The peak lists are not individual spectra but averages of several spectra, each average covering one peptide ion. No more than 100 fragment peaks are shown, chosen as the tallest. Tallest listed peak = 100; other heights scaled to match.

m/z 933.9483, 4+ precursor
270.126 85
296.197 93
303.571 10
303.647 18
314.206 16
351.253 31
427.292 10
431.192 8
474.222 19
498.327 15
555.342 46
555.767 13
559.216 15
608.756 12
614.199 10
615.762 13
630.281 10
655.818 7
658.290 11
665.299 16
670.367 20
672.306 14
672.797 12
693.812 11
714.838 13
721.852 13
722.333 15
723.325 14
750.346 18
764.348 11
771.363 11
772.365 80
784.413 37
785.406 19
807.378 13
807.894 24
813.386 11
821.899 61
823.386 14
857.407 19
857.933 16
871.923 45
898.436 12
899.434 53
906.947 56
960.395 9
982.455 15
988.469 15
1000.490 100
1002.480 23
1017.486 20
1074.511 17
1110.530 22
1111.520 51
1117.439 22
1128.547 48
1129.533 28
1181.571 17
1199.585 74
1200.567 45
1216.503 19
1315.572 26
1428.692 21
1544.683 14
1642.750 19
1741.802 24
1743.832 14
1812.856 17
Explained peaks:
m/z 351.253: y(3)
m/z 498.327: y(4)
m/z 555.342: y(5)
m/z 670.367: y(6)
m/z 784.413: y(7)
m/z 899.434: y(8)
m/z 1000.490: y(9)
m/z 1128.547: y(10)
m/z 1199.585: y(11)
m/z 314.206: b(3)
m/z 427.292: b(4)
m/z 1428.692: b(13)
m/z 714.838: b(13)²⁺
m/z 772.365: b(14)²⁺
m/z 1642.750: b(15)
m/z 821.899: b(15)²⁺
m/z 1741.802: b(16)
m/z 1812.856: b(17)
m/z 906.947: b(17)²⁺
m/z 988.469: b(18)²⁺
m/z 982.455: y(9)-H2O
m/z 1110.530: y(10)-H2O
m/z 1111.520: y(10)-NH3
m/z 555.767: y(10)-H2O²⁺
m/z 1181.571: y(11)-H2O
m/z 655.818: y(12)-NH3²⁺
m/z 296.197: b(3)-H2O
m/z 785.406: y(7) 13C
m/z 1129.533: y(10) 13C
Potential peptides:
- VTLLGDYAHTHGYDVVAYGNTGTQAQTDNDGFLSK[Label:2H(4)]	99%
Chemical formula: C163H238[2H]4N44O57; Bonds covered: 17 of 34; From protein: Vitamin B12 transporter BtuB (btuB, P06129); Location: 186-220; Protein's organism: Escherichia coli; Residues the ladder does not order: V1-L3, G5-Y13, G19-Q24, L33-K35

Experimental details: The sample under study is from Escherichia coli. Spectra were acquired by HCD fragmentation.